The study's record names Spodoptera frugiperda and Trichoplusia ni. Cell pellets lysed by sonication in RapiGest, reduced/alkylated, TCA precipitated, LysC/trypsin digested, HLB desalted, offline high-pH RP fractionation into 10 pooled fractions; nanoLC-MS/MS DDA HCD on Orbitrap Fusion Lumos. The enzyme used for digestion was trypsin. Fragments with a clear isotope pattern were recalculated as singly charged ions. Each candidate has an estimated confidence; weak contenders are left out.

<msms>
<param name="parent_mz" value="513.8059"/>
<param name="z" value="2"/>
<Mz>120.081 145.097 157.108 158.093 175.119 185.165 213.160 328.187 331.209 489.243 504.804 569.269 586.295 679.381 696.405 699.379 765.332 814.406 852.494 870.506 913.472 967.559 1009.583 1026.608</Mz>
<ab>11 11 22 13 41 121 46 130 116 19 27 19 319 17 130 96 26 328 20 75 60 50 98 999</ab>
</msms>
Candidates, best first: {"RPLTLDVGR": "90%"}
Molecular formula: C44H79N15O13
Monoisotopic mass: 1025.5982 Da
Share of listed intensity explained: 52%
Cleavages seen: 3 of 8
Marked peaks:
175.119 → y1+
331.209 → y3+
870.506 → y8+
696.405 → b6+
852.494 → b8+
157.108 → y1-H2O+
158.093 → y1-NH3+
679.381 → b6-NH3+
504.804 → prec-H2O++
1026.608 → prec+